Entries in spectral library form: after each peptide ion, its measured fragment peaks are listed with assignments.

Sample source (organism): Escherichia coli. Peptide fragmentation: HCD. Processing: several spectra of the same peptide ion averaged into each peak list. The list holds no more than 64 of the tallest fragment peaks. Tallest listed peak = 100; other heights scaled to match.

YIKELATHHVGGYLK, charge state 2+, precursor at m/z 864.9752
<peaks>
129.103: 100 <y1-H2O>
136.077: 30 <imm Y>
175.119: 14
193.031: 13
237.733: 14
249.161: 53 <a2>
273.727: 17
290.706: 17
392.463: 14
521.484: 18
534.294: 32 <b4>
537.305: 31 <y5>
571.737: 16
591.875: 16
616.734: 16
636.370: 20 <y6>
647.379: 27 <b5>
717.907: 27
721.388: 19
726.903: 70 <y13²⁺>
764.619: 16
770.398: 21
773.433: 44 <y7>
777.966: 16
791.933: 27 <b14²⁺>
792.315: 36
832.442: 23
832.897: 81
842.289: 21
855.446: 30
855.878: 30
856.359: 26
910.494: 21 <y8>
1011.541: 32 <y9>
1082.577: 56 <y10>
1195.667: 41 <y11>
1232.446: 20
1318.619: 17
1324.697: 45 <y12>
1325.737: 17
</peaks>
Assignment confidence: 99%

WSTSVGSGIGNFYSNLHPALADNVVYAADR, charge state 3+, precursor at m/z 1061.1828
<peaks>
256.107: 4 <b2-H2O>
257.091: 3
258.105: 4 <int. AAD>
270.146: 3
274.118: 8 <b2>
279.096: 3
303.961: 7
339.147: 3 <y6-NH3²⁺>
357.161: 15 <b3-H2O>
426.171: 9
427.168: 8
444.189: 8 <b4-H2O>
445.177: 3
498.208: 5
507.224: 3
515.254: 4
525.242: 3
543.254: 3 <b5-H2O>
595.279: 7 <y5>
694.340: 7 <y6>
722.361: 4
739.381: 6
740.376: 6
741.378: 7
747.376: 3 <y14-H2O²⁺>
762.335: 3 <b8>
779.336: 4
905.418: 4
907.466: 17 <y8>
908.456: 9 <y8 M+1>
933.417: 7
934.402: 4
995.480: 6
1022.487: 6 <y9>
1068.510: 4 <y19²⁺>
1093.511: 13 <y10>
1125.526: 5 <y20²⁺>
1154.034: 13 <y21²⁺>
1154.552: 17 <y21²⁺ M+1>
1206.584: 8 <y11>
1219.581: 3
1230.548: 5 <y23-NH3²⁺>
1231.588: 4
1239.076: 6 <y23²⁺>
1239.602: 6
1240.627: 3
1247.566: 11
1277.638: 6 <y12>
1282.575: 5 <y24²⁺>
1283.109: 6
1283.651: 5
1303.652: 3
1311.003: 16
1311.650: 21
1374.672: 100 <y13>
1376.658: 26
1377.680: 7
1511.727: 22 <y14>
1513.705: 8
1624.813: 5 <y15>
1625.778: 4
1739.833: 3
1825.903: 5 <y17>
1988.848: 3
</peaks>
Assignment confidence: 99%

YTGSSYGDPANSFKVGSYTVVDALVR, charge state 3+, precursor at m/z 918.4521
<peaks>
120.081: 12 <imm F>
129.102: 23
136.076: 62 <imm Y>
175.119: 16 <y1>
192.102: 34
199.144: 9 <int. VV>
209.128: 9
237.124: 54 <a2>
245.128: 9
247.108: 12 <b2-H2O>
265.119: 36 <b2>
303.413: 16
303.457: 10
304.129: 19 <b3-H2O>
391.162: 9 <b4-H2O>
409.170: 8 <b4>
456.172: 10
458.309: 26 <y4>
460.182: 8
478.191: 12 <b5-H2O>
573.336: 12 <y5>
588.291: 10
644.832: 8
645.335: 12 <int. PANSFK>
672.404: 19 <y6>
684.301: 9
744.403: 8
749.358: 9
771.478: 13 <y7>
804.855: 12
805.352: 34
823.091: 9
831.308: 10 <b8>
872.522: 17 <y8>
884.446: 11
900.442: 10
910.434: 9
912.443: 11 <parent-H2O³⁺>
953.510: 11 <y18-NH3²⁺>
956.976: 8
962.022: 100 <y18²⁺>
1019.531: 14 <y19²⁺>
1035.583: 11 <y9>
1048.042: 41 <y20²⁺>
1099.429: 17
1118.546: 8
1122.610: 11 <y10>
1129.580: 26 <y21²⁺>
1152.533: 10
1153.537: 21
1173.095: 23 <y22²⁺>
1175.567: 31
1179.636: 44 <y11>
1216.611: 9 <y23²⁺>
1234.129: 26
1236.604: 9 <y24-NH3²⁺>
1245.126: 35 <y24²⁺>
1278.707: 25 <y12>
1288.655: 17
1296.139: 8
1366.595: 12
1406.784: 10
1466.687: 8
1609.697: 11
</peaks>
Assignment confidence: 99%

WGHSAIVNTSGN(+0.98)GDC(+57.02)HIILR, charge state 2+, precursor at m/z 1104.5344
<peaks>
175.119: 29 <y1>
195.087: 7 <int. GH>
225.098: 17 <int. HS>
251.150: 11 <int. HI>
282.119: 6 <int. GHS>
288.203: 19 <y2>
296.135: 9 <int. HSA>
350.218: 8
353.157: 8 <int. GHSA>
363.156: 10 <b3-H2O>
381.167: 47 <b3>
401.287: 20 <y3>
409.219: 10 <int. HSAI>
450.188: 7 <b4-H2O>
466.241: 10
468.199: 23 <b4>
493.230: 5
508.288: 6
511.241: 13 <a5>
514.371: 9 <y4>
521.225: 28 <b5-H2O>
539.236: 53 <b5>
565.309: 6
624.325: 20 <a6>
634.309: 17 <b6-H2O>
651.430: 8 <y5>
652.320: 61 <b6>
723.391: 9 <a7>
733.377: 10 <b7-H2O>
751.388: 37 <b7>
811.461: 50 <y6>
865.431: 14 <b8>
914.449: 6 <y17²⁺>
929.916: 10
966.478: 11 <b9>
973.978: 11 <y18-H2O²⁺>
974.477: 15 <y18-NH3²⁺>
979.450: 9
982.984: 39 <y18²⁺>
983.501: 100 <y8>
1011.494: 9 <y19²⁺>
1047.978: 6
1053.509: 6 <b10>
1086.525: 6
1087.018: 14
1095.528: 40 <parent-H2O²⁺>
1096.026: 69 <parent-NH3²⁺>
1098.534: 11 <y9>
1155.557: 24 <y10>
1225.562: 15 <b12>
1242.590: 34 <y11>
1343.637: 32 <y12>
1397.611: 7 <b14>
1439.666: 6 <y13-H2O>
1440.657: 12 <y13-NH3>
1457.682: 82 <y13>
1539.727: 9 <y14-NH3>
1556.749: 84 <y14>
1567.722: 6
1669.833: 34 <y15>
1721.759: 7
1740.871: 26 <y16>
1827.902: 30 <y17>
1858.817: 8
</peaks>
Assignment confidence: 99%